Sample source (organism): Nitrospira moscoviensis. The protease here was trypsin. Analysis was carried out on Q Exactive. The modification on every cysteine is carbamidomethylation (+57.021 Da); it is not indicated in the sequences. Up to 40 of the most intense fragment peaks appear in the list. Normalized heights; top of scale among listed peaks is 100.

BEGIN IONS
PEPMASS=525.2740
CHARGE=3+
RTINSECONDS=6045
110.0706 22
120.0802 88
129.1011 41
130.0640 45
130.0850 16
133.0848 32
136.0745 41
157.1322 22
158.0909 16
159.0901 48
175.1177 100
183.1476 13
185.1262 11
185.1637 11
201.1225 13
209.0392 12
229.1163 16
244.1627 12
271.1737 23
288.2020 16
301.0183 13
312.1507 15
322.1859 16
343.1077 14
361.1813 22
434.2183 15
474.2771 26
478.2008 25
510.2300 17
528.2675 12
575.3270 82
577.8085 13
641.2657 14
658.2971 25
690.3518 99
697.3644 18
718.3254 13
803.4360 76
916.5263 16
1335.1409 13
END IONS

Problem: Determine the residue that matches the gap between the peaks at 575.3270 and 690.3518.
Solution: Gap of 115.0248 observed, consistent with residue mass 115.0269 for aspartate (D).

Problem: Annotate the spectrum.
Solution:
m/z 157.1322: internal AL-CO
m/z 158.0909: y1-NH3
m/z 159.0901: immonium W
m/z 175.1177: y1
m/z 185.1262: internal AL
m/z 201.1225: internal LD-CO
m/z 229.1163: internal LD
m/z 271.1737: y2-NH3
m/z 288.2020: y2
m/z 343.1077: b4-NH3
m/z 474.2771: y3
m/z 575.3270: y4
m/z 641.2657: b7-NH3
m/z 658.2971: b7
m/z 690.3518: y5
m/z 803.4360: y6
m/z 916.5263: y7

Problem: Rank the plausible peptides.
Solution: MNGGINALLDTWIR, very high

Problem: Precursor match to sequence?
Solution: Taking 525.2767 as the calculated m/z, the error equals -5.1 ppm.

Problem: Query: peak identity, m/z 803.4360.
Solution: Ion y6 is the peak at m/z 803.4360: the last 6 residues (LDTWIR), charge 1+.